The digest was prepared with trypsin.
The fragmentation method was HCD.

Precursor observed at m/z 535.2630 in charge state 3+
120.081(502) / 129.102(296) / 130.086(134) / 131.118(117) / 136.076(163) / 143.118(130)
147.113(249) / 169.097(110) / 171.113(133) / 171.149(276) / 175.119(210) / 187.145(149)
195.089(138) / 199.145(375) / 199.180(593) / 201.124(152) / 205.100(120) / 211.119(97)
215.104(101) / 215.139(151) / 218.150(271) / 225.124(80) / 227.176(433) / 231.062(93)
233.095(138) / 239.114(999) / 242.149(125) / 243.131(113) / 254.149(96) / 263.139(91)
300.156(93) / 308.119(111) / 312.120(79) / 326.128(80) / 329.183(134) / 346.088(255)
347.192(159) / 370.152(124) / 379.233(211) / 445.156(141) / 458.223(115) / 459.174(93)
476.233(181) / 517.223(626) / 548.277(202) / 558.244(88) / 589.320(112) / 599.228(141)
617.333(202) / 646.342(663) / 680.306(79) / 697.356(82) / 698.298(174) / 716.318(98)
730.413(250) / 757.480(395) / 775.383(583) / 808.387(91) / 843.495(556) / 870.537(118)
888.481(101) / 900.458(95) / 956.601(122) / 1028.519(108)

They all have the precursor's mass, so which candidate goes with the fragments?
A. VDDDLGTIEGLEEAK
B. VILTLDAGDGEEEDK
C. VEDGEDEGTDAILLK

A fits best.

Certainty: confident
Marked peaks: 129.102 y1-18; 130.086 y1-17; 147.113 y1; 201.124 y2-17; 215.104 b2; 218.150 y2; 300.156 internal-IEG; 312.120 b3-18; 329.183 y3-18; 346.088 internal-DDD; 347.192 y3; 445.156 b4; 458.223 y4-18; 459.174 internal-DDDL; 476.233 y4; 558.244 b5; 589.320 y5; 646.342 y6; 698.298 b7-18; 716.318 b7; 775.383 y7; 888.481 y8; 1028.519 y10-18